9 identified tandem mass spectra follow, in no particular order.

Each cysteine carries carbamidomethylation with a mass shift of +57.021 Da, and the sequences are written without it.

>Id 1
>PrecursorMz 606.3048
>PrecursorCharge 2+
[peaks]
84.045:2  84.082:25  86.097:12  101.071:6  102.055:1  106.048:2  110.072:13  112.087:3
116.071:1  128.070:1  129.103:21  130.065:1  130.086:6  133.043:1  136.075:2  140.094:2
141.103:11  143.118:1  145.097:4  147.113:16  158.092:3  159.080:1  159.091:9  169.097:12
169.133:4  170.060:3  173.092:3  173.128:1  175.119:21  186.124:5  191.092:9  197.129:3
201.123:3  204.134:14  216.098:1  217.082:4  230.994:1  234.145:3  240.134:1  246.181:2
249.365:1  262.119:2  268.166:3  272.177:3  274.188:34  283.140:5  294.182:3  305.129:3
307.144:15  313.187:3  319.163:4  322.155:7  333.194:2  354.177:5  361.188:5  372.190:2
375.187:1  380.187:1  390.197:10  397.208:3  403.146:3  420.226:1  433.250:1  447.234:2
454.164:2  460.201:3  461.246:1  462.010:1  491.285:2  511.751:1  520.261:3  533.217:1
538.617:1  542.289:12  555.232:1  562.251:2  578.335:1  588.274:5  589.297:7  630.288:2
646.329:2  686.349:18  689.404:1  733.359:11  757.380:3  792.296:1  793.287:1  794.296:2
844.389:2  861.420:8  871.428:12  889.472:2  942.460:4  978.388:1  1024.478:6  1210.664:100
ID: TAPANAPEAVDR, 0.90
Formula: C50H82N16O19
Share of listed intensity explained: 15%
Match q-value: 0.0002
Species: Streptomyces rimosus
Observed mass: 1210.595 Da
Peak labels: immonium E-H2O = 84.045 | immonium E = 102.055 | immonium R-NH3 = 112.087 | a2 = 145.097 | y1-NH3 = 158.092 | b2 = 173.092 | y1 = 175.119 | y3-NH3 = 372.190 | y10-NH3^2+ = 511.751 | y10^2+ = 520.261 | y5 = 589.297 | y6 = 686.349 | y7 = 757.380 | y8 = 871.428 | y9 = 942.460

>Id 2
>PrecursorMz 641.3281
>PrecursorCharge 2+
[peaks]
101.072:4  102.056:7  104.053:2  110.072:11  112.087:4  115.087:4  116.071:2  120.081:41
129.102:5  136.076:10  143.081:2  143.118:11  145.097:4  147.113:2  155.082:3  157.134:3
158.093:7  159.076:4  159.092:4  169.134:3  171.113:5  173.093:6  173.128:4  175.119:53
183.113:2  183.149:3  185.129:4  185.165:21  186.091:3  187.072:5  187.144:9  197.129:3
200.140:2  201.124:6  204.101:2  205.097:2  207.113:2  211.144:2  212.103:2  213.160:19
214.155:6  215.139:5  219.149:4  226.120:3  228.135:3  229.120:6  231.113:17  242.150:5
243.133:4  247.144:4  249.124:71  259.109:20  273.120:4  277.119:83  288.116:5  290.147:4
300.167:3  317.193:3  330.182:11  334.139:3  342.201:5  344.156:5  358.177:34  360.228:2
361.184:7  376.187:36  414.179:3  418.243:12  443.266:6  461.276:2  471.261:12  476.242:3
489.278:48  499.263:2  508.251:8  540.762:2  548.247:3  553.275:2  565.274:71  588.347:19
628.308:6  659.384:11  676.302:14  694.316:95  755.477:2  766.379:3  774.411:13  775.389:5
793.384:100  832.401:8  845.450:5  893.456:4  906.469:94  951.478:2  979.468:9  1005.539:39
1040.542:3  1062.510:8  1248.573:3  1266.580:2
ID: EFVLVEGFADR, 0.99
Formula: C59H88N14O18
Share of listed intensity explained: 72%
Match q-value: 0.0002
Species: Streptomyces rimosus
Observed mass: 1280.642 Da
Peak labels: a1 = 102.056 | immonium R-NH3 = 112.087 | immonium F = 120.081 | y1-NH3 = 158.093 | int. EG-CO = 159.076 | y1 = 175.119 | int. VL-CO = 185.165 | int. EG = 187.072 | int. VE-CO = 201.124 | int. GF = 205.097 | int. VL = 213.160 | int. FV-CO = 219.149 | int. VE = 229.120 | int. FV = 247.144 | a2 = 249.124 | b2-H2O = 259.109 | y2-NH3 = 273.120 | b2 = 277.119 | y2 = 290.147 | int. EGF = 334.139 | int. LVE = 342.201 | y3-NH3 = 344.156 | b3-H2O = 358.177 | int. FVL = 360.228 | y3 = 361.184 | b3 = 376.187 | b4-H2O = 471.261 | y4 = 508.251 | y5-NH3 = 548.247 | y5 = 565.274 | y6-H2O = 676.302 | y6 = 694.316 | b7 = 774.411 | y7 = 793.384 | y8 = 906.469 | y9 = 1005.539

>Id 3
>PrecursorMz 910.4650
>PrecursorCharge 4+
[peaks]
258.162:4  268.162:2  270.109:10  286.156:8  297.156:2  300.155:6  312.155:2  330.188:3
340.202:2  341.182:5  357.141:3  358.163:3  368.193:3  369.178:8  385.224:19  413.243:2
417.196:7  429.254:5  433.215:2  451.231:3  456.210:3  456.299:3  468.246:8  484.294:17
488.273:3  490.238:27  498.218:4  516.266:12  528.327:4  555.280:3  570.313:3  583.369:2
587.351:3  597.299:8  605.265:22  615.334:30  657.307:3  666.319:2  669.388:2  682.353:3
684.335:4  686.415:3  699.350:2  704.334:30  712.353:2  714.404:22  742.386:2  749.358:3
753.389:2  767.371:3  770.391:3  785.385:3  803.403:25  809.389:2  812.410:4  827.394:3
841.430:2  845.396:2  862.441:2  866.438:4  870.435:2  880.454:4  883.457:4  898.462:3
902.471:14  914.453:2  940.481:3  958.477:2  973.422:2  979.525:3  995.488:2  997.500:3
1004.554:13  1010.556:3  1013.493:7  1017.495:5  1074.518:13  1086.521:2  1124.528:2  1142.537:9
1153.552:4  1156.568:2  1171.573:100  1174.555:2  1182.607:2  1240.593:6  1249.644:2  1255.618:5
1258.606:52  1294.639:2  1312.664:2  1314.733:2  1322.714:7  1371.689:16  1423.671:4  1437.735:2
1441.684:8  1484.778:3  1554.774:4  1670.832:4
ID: VVWVMVPAGAATQSTIDELGELLSPGDVVVDGGNSR, 0.98
Formula: C158H256N42O54S
Share of listed intensity explained: 71%
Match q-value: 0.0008
Species: Streptomyces rimosus
Observed mass: 3637.831 Da
Peak labels: int. VW-CO = 258.162 | int. PGD = 270.109 | int. VW = 286.156 | int. PAGA = 297.156 | int. ELG = 300.155 | int. VMV = 330.188 | int. SPGD = 357.141 | int. IDE = 358.163 | int. PAGAA = 368.193 | int. PGDV = 369.178 | b3 = 385.224 | int. LGEL = 413.243 | int. WVM = 417.196 | y4 = 433.215 | a4 = 456.299 | int. PGDVV = 468.246 | b4 = 484.294 | y5 = 490.238 | int. VWVM = 516.266 | y6 = 605.265 | b5 = 615.334 | y7 = 704.334 | b6 = 714.404 | y8-H2O = 785.385 | y8 = 803.403 | y18-H2O^2+ = 883.457 | y9 = 902.471 | b10 = 1010.556 | y10 = 1017.495 | y11 = 1074.518 | y12-H2O = 1153.552 | y23-NH3^2+ = 1156.568 | y12 = 1171.573 | y13-H2O = 1240.593 | y13 = 1258.606 | y14 = 1371.689 | y15 = 1484.778 | y17 = 1670.832

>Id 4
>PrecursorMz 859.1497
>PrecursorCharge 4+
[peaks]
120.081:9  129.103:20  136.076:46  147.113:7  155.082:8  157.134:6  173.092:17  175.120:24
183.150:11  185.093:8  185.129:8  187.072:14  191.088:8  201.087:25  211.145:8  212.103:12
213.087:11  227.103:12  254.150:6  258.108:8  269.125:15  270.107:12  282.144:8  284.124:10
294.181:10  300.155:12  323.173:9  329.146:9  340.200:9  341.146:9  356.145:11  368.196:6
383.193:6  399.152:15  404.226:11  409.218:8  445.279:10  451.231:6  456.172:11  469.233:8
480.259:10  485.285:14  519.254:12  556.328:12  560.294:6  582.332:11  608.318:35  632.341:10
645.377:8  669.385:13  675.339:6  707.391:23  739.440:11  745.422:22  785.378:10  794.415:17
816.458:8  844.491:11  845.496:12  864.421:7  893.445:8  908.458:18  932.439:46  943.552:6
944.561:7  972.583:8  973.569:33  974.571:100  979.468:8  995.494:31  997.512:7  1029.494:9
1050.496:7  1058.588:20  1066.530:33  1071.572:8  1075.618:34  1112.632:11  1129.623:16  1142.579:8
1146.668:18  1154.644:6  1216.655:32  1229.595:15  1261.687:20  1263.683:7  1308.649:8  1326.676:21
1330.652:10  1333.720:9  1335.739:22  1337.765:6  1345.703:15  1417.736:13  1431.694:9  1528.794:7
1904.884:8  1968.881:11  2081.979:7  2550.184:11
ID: AEQPNGVTSPEELIAAAHSSCYSM[Oxidation]AFSHGLAGK, 0.90
Formula: C146H225N41O51S2
Share of listed intensity explained: 17%
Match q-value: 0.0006
Species: Streptomyces rimosus
Observed mass: 3432.570 Da
Peak labels: immonium F = 120.081 | y1-H2O = 129.103 | immonium Y = 136.076 | y1 = 147.113 | a2 = 173.092 | b2 = 201.087 | b3 = 329.146 | y5 = 445.279 | y6 = 582.332 | b18^2+ = 908.458 | b20^2+ = 995.494 | y19-CH4SO = 1904.884 | y19 = 1968.881 | y20 = 2081.979 | y24 = 2550.184

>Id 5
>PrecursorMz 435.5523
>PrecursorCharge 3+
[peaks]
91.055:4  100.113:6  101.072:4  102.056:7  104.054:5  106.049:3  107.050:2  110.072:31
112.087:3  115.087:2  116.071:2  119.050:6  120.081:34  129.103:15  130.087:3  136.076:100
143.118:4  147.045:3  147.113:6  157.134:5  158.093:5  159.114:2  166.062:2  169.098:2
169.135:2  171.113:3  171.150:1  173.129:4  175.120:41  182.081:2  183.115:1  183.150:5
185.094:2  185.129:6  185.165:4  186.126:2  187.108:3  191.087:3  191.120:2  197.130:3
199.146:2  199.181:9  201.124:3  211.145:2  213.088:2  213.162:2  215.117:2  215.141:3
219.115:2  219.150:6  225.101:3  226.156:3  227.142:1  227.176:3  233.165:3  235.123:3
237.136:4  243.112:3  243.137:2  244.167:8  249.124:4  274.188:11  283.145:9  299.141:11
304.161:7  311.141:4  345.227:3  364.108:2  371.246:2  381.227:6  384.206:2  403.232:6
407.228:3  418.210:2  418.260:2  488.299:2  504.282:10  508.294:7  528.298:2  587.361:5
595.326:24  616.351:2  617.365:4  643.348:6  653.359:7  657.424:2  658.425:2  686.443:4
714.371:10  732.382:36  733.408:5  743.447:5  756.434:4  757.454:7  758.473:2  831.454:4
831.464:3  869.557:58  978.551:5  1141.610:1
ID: YYFVHSYAVR, 0.98
Formula: C64H85N15O15
Share of listed intensity explained: 51%
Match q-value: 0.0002
Species: Streptomyces rimosus
Observed mass: 1303.635 Da
Peak labels: immonium H = 110.072 | immonium R-NH3 = 112.087 | immonium F = 120.081 | immonium Y = 136.076 | int. AV-CO = 143.118 | y1-NH3 = 158.093 | int. AV = 171.113 | y1 = 175.120 | int. HS = 225.101 | int. VH = 237.136 | y2 = 274.188 | int. YF-CO = 283.145 | a2 = 299.141 | int. YF = 311.141 | y3 = 345.227 | int. FVH = 384.206 | y7-H2O^2+ = 407.228 | y4 = 508.294 | y5 = 595.326 | y6-H2O = 714.371 | y6 = 732.382 | y7 = 831.454

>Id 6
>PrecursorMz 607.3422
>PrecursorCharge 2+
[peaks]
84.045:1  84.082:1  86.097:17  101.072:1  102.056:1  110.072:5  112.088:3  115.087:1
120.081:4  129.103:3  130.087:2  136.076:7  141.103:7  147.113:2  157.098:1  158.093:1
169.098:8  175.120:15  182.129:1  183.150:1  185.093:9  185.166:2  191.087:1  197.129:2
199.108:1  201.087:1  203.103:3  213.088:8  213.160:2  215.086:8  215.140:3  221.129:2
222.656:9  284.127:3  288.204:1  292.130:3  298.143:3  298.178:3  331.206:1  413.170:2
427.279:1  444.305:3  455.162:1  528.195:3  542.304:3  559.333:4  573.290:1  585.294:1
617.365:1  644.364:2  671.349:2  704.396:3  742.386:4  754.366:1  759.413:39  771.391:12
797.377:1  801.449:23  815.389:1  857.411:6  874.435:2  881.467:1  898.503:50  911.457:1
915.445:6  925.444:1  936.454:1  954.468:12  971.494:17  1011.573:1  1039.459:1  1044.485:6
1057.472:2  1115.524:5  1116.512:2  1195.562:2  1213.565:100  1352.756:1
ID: TTLPPSSLLER, 0.99
Formula: C53H92N14O18
Share of listed intensity explained: 28%
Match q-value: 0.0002
Species: Streptomyces rimosus
Observed mass: 1212.670 Da
Peak labels: immonium E-H2O = 84.045 | immonium L/I = 86.097 | immonium E = 102.056 | immonium R-NH3 = 112.088 | y1-NH3 = 158.093 | y1 = 175.120 | b2-H2O = 185.093 | b2 = 203.103 | b3-H2O = 298.178 | y5 = 617.365 | y6 = 704.396 | y7 = 801.449 | y8 = 898.503

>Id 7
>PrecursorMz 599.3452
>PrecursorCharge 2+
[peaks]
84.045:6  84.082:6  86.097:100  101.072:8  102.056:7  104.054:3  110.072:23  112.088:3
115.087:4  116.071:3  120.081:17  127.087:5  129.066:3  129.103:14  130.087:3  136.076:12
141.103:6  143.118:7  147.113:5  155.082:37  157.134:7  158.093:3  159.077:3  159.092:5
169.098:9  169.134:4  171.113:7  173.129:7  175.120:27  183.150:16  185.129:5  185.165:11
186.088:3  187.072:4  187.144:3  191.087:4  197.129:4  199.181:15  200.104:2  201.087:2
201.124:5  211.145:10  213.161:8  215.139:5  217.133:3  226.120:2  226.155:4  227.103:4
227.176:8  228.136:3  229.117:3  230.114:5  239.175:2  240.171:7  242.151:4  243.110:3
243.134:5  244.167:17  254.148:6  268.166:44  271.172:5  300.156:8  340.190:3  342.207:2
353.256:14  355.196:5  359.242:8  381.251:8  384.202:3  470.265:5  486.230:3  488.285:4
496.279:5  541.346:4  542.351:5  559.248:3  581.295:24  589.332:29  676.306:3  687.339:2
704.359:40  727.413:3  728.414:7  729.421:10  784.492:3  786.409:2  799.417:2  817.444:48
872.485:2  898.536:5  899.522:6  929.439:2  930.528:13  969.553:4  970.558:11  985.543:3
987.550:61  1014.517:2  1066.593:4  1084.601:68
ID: LPGLLDTEAIR, 0.99
Formula: C53H92N14O17
Share of listed intensity explained: 63%
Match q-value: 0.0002
Species: Streptomyces rimosus
Observed mass: 1196.676 Da
Peak labels: immonium E-H2O = 84.045 | immonium L/I = 86.097 | immonium E = 102.056 | immonium R-NH3 = 112.088 | int. PG-CO = 127.087 | int. GL-CO = 143.118 | int. PG = 155.082 | int. AI-CO = 157.134 | y1-NH3 = 158.093 | int. GL = 171.113 | y1 = 175.120 | a2 = 183.150 | int. AI = 185.129 | int. LL-CO = 199.181 | int. EA = 201.087 | int. LD-CO = 201.124 | b2 = 211.145 | int. LL = 227.176 | int. LD = 229.117 | a3 = 240.171 | b3 = 268.166 | int. LLD = 342.207 | a4 = 353.256 | y3 = 359.242 | b4 = 381.251 | y4 = 488.285 | int. PGLLD = 496.279 | y5 = 589.332 | y6-NH3 = 687.339 | y6 = 704.359 | y7 = 817.444 | y8 = 930.528 | y9 = 987.550 | y10-H2O = 1066.593 | y10 = 1084.601

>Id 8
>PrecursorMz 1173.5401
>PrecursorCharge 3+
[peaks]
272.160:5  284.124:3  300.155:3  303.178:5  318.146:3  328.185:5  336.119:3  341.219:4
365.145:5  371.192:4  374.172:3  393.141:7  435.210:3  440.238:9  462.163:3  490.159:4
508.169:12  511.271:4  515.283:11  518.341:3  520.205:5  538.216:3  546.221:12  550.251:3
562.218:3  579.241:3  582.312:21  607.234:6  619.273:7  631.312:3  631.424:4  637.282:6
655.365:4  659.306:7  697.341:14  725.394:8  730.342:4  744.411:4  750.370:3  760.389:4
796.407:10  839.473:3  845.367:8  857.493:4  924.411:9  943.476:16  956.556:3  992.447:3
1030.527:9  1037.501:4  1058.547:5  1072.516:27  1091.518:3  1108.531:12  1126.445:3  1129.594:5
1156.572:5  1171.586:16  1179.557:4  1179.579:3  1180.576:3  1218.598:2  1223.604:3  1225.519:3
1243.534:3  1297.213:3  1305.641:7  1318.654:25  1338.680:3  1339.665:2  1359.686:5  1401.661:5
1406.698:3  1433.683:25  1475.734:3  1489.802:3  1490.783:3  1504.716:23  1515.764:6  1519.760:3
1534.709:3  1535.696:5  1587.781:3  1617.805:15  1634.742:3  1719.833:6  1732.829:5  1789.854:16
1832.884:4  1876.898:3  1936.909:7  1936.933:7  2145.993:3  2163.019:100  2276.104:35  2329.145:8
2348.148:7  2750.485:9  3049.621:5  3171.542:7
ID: DGGYDVSDYTAVLPEFGDLADFVEFVDAAHQR, 0.99
Formula: C158H224N38O54
Share of listed intensity explained: 60%
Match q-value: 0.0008
Species: Streptomyces rimosus
Observed mass: 3517.598 Da
Peak labels: int. TAV = 272.160 | int. DLA = 300.155 | y2 = 303.178 | int. GYD = 336.119 | a4 = 365.145 | int. PEF = 374.172 | b4 = 393.141 | y3 = 440.238 | b5-H2O = 490.159 | b5 = 508.169 | y4 = 511.271 | int. PEFGD = 546.221 | a6 = 579.241 | y5 = 582.312 | b6 = 607.234 | int. PEFGDL = 659.306 | y6 = 697.341 | y7 = 796.407 | y8 = 943.476 | y9 = 1072.516 | b11-H2O = 1126.445 | y10 = 1171.586 | y21-NH3^2+ = 1179.579 | y22^2+ = 1223.604 | y11 = 1318.654 | y12 = 1433.683 | y13 = 1504.716 | y14 = 1617.805 | y15 = 1732.829 | y16 = 1789.854 | y17 = 1936.909 | y19-NH3 = 2145.993 | y19 = 2163.019 | y20 = 2276.104

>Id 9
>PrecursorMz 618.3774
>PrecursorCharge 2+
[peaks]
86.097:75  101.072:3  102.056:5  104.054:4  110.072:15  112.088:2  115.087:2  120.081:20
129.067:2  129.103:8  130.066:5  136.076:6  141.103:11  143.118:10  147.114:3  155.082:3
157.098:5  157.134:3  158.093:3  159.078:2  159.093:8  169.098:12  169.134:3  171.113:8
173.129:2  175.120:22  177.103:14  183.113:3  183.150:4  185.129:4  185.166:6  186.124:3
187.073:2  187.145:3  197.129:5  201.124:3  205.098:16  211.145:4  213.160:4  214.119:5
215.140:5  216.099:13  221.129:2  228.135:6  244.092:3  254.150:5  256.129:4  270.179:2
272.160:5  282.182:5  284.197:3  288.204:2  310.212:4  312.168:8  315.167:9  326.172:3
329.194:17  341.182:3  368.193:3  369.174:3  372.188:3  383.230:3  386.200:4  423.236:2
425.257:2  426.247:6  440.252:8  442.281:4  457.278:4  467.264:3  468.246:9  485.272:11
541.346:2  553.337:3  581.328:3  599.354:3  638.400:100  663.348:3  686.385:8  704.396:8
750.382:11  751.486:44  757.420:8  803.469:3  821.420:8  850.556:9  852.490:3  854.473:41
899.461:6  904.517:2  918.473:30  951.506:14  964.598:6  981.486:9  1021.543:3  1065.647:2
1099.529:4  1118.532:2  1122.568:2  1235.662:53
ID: GLTNVLPVLPGR, 0.99
Formula: C56H98N16O15
Share of listed intensity explained: 49%
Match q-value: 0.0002
Species: Streptomyces rimosus
Observed mass: 1234.740 Da
Peak labels: immonium L/I = 86.097 | immonium R-NH3 = 112.088 | a2 = 143.118 | int. PG = 155.082 | y1-NH3 = 158.093 | int. PV-CO = 169.134 | b2 = 171.113 | y1 = 175.120 | int. LP-CO = 183.150 | int. VL-CO = 185.166 | int. NV-CO = 186.124 | int. LT-CO = 187.145 | int. PV = 197.129 | int. LP = 211.145 | int. VL = 213.160 | int. NV = 214.119 | int. LT = 215.140 | int. TN = 216.099 | b3-H2O = 254.150 | b3 = 272.160 | int. VLP = 310.212 | y3-NH3 = 312.168 | int. TNV = 315.167 | y3 = 329.194 | b4-H2O = 368.193 | b4-NH3 = 369.174 | y4-NH3 = 425.257 | y4 = 442.281 | a5 = 457.278 | b5-H2O = 467.264 | b5-NH3 = 468.246 | b5 = 485.272 | y5 = 541.346 | b6-NH3 = 581.328 | y6 = 638.400 | y7 = 751.486 | y8 = 850.556 | y9 = 964.598 | y10 = 1065.647

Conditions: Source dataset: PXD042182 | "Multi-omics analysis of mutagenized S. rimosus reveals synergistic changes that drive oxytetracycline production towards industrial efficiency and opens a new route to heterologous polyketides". The sample was prepared from Streptomyces rimosus subsp. rimosus. The protein sample was treated with trypsin for digestion. Mass spectrometer used: Q Exactive HF. The peak lists were processed by MaxQuant, which moves fragments of known charge to their 1+ m/z.